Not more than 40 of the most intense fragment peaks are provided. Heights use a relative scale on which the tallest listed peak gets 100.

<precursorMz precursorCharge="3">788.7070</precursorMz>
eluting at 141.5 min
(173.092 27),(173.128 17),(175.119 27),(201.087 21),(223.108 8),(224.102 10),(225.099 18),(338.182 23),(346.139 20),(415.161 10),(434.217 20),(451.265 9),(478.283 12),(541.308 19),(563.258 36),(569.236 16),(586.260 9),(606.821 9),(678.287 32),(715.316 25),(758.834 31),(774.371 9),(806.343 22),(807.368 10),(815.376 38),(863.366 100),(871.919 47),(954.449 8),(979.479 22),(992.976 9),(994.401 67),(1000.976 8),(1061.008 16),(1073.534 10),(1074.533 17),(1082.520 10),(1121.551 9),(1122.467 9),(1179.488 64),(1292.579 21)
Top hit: (+43.01)-EAYSKLLSHLGQMGQDEMQR
Est. probability: 85%
Other contenders: EAYSK(+43.01)LLSHLGQMGQDEMQR (prob. 10%)
Modifications: carbamylation on the N-terminus; Monoisotopic mass: 2363.0998 Da; Error: -0.3 ppm; Cleavages seen: 16 of 19; Observed mass: 2363.099 Da
Peak annotations under the best match:
mz,ion
175.119,y1
225.099,internal SH
338.182,internal LSH
434.217,y3
451.265,internal LLSH
563.258,y4
678.287,y5
715.316,y12^2
758.834,y13^2
806.343,y6
815.376,y14^2
863.366,y7
871.919,y15^2
979.479,y17^2
994.401,y8
1061.008,y18^2
1122.467,y9
1179.488,y10
1292.579,y11

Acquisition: In terms of species, the sample is from Homo sapiens. Conditions of this sample: strain: LoVo. Proteolysis was carried out with trypsin. Precursor fragmentation: HCD.